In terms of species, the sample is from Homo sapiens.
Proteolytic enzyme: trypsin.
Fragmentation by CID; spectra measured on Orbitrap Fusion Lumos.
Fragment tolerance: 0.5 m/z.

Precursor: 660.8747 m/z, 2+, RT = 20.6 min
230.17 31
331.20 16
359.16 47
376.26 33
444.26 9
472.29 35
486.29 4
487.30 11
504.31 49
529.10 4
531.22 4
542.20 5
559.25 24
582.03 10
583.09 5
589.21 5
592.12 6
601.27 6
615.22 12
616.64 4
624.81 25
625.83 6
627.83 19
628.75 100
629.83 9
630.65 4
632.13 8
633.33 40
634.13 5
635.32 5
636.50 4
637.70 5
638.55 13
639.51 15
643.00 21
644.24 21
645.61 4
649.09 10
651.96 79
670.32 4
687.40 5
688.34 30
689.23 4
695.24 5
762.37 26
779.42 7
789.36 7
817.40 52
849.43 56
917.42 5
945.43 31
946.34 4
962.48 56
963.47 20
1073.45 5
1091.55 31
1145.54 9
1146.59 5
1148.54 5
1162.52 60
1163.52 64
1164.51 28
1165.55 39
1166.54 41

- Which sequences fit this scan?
  [TMT6plex]-ELSEEQK[TMT6plex] - confident

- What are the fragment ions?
  y1	376.26
y2	504.31
y3	633.33
y4	762.37
y5	849.43
y6	962.48
b1	359.16
b2	472.29
b3	559.25
b4	688.34
b5	817.40
b6	945.43
y2-H2O	486.29
y2-NH3	487.30
b4-H2O	670.32
a1	331.20
a2	444.26
a3	531.22
a5	789.36
a6	917.42
parent-H2O++	651.96
b4 M+1	689.23
b6 M+1	946.34
y6 M+1	963.47